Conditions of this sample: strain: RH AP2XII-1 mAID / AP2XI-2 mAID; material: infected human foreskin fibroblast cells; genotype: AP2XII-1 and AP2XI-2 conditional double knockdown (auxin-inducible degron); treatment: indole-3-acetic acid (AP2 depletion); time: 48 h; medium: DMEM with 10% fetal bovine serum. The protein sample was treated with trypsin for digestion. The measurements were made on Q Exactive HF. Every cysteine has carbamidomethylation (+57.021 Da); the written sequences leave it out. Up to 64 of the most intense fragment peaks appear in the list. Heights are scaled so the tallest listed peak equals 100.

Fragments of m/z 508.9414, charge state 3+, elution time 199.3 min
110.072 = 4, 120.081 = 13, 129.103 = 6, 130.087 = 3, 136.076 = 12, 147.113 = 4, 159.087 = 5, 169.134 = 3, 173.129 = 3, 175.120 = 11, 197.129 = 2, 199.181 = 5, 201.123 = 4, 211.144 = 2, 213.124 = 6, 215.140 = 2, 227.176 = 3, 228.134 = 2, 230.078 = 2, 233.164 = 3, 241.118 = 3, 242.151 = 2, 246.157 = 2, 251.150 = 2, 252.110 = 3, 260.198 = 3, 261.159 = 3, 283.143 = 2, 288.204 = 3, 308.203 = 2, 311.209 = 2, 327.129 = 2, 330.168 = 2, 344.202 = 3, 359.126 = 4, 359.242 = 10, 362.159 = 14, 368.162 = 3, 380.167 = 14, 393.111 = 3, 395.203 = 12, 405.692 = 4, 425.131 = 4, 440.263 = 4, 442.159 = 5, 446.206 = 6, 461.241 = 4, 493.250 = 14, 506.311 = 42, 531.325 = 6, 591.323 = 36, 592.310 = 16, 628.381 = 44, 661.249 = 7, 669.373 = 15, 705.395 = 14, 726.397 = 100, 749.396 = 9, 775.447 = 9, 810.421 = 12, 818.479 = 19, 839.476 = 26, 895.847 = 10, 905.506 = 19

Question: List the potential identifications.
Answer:
- IIDNETLGYFLAR (confidence 99%)

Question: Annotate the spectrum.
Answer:
- 175.120: y1
- 246.157: y2
- 359.242: y3
- 506.311: y4
- 669.373: y5
- 726.397: y6
- 839.476: y7
- 592.310: y10 2+
- 227.176: b2
- 199.181: a2
- 197.129: int TL-H2O
- 215.140: int TL
- 230.078: int DN
- 233.164: int FL-CO
- 261.159: int FL
- 368.162: int GYF
- 120.081: imm(F)
- 136.076: imm(Y)

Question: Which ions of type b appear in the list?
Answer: b2.

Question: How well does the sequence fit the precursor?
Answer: From the calculated m/z, 508.9401, an error of +2.6 ppm follows.